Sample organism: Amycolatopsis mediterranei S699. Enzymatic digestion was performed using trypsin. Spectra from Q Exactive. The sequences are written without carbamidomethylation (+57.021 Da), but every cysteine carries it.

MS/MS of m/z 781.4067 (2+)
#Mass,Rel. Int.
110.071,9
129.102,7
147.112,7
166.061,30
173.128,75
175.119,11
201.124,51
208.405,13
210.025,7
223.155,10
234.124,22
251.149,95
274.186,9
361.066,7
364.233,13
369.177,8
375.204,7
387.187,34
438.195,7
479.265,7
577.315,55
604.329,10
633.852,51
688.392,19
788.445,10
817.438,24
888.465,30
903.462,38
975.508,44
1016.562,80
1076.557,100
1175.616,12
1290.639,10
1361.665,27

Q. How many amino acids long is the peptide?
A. Residues: 15.

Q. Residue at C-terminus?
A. R, arginine.

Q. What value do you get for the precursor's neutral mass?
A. 1560.799 Da, obtained as 2 × (m/z − 1.00728).

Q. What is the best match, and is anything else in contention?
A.
#1 SIADVTSAETLAEVR 0.99

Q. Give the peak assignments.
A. a2 at 173.128 | y1 at 175.119 | b2 at 201.124 | y2 at 274.186 | b4-H2O at 369.177 | b4 at 387.187 | y6 at 688.392 | y7 at 817.438 | y8 at 888.465 | y9 at 975.508 | y10 at 1076.557 | y11 at 1175.616 | y12 at 1290.639 | y13 at 1361.665